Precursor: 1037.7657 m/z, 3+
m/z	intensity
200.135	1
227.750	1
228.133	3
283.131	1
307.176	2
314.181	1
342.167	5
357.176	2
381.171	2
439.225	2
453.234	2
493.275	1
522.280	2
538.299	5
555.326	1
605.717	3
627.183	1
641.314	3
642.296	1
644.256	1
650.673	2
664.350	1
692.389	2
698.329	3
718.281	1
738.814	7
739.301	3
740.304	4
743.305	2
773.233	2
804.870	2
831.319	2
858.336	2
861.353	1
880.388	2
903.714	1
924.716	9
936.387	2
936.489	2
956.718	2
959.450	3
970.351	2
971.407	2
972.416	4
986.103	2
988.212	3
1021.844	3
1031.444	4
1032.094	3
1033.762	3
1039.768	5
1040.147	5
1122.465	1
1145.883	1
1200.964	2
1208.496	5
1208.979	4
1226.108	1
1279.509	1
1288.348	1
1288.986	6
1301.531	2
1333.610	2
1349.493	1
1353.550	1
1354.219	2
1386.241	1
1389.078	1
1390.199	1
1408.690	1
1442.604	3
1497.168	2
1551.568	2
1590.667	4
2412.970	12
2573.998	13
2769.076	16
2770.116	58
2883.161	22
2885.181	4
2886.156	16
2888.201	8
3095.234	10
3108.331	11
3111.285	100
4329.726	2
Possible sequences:
1. NLNPVC[Carbamidomethyl]GDDGQTYSNPC[Carbamidomethyl]M[Oxidation]LC[Carbamidomethyl]HENLMR 0.60
2. NLNPVC[Carbamidomethyl]GDDGQTYSNPC[Carbamidomethyl]MLC[Carbamidomethyl]HENLM[Oxidation]R 0.30
Same sequence; the site is what is uncertain.
From protein: Serine peptidase inhibitor, Kazal type 5 (Spink5, Q148R4); Position in protein: 959-984; Protein's organism: Mus musculus; Observed mass: 3110.275 Da
Explained peaks for the leading candidate:
ion	m/z
y11++	738.814
y12+	1590.667
y15++	971.407
y21+	2573.998
y23+	2770.116
b2+	228.133
b4+	439.225
b5+	538.299
b6+	698.329
a3+	314.181
p-NH3+++	1032.094
p+	3111.285
int ENL	357.176

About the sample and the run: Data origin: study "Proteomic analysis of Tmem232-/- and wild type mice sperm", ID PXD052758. Origin (species): Mus musculus. The sample: material: sperm from caudal epididymis; time: 8 weeks old; multiplexed genotypes: Tmem232 knockout and wild type. Protease used: trypsin. What were the spectra measured on? timsTOF Pro. The software merged each recognised isotope cluster into one peak at charge 1.